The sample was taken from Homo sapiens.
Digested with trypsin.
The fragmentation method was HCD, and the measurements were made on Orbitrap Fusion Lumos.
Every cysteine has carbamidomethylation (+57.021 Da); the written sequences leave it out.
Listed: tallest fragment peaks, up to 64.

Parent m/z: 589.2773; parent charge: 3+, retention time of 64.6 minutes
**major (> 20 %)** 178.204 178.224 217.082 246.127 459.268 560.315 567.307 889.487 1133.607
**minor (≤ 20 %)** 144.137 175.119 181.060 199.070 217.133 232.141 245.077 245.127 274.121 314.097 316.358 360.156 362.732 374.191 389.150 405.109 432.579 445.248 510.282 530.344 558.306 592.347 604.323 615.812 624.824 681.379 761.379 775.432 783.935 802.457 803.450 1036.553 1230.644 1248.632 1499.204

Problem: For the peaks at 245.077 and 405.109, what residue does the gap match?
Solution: The match is cysteine (C) with carbamidomethylation: gap 160.032, residue mass 160.031.

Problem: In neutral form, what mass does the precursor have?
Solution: 1764.810 Da; that is (m/z − 1.00728) times 3.

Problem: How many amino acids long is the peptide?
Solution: 14 residues long.

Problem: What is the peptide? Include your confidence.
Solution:
- DECIDPFSK(gg)TGNLR (very strong, 99%)

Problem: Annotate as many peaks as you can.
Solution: 175.119: y1 | 217.082: a2 | 217.133: int PF-CO | 245.077: b2 | 245.127: int PF | 246.127: int CI-CO | 274.121: int CI | 360.156: int DPF | 389.150: int CID | 405.109: b3 | 445.248: y7 2+ | 459.268: y4 | 558.306: y9-H2O 2+ | 560.315: y5 | 567.307: y9 2+ | 615.812: y10-H2O 2+ | 624.824: y10 2+ | 761.379: y12 2+ | 802.457: y6 | 889.487: y7 | 1036.553: y8 | 1133.607: y9 | 1248.632: y10